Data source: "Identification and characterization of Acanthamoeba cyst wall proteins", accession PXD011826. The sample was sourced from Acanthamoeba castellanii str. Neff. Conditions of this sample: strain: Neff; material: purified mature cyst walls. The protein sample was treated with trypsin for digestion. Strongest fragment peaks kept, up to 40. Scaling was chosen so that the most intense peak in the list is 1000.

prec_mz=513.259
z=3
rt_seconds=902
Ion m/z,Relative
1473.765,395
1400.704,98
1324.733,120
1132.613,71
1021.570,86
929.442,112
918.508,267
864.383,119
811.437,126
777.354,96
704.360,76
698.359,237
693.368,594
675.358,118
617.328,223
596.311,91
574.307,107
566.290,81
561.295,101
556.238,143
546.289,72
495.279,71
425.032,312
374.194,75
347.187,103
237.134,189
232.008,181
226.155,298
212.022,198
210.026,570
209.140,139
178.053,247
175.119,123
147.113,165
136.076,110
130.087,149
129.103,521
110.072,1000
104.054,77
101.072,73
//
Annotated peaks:
M immonium 104.054
H immonium 110.072
y1-H2O 129.103
y1-NH3 130.087
y1 147.113
y7 2+ 347.187
y10 2+ 495.279
y6 596.311
y7-H2O 675.358
y7 693.368
y9 918.508
Proposed sequence: M[Oxidation]GGTWAPKPSAGPHK
Confidence: 0.90
Modified residues: oxidation on M1
Chemical formula: C68H104N20O19S
Theoretical neutral mass: 1536.7507 Da
Bonds covered: 5 of 14
Organism: Acanthamoeba castellanii
Probably mixed in: VHHLSVSC[Carbamidomethyl]AQEAAK, charge 3, m/z 512.93; its peaks: b2 237.134, b3 374.194, y5 546.289, b5 574.307, y6 617.328, y7 777.354, y8 864.383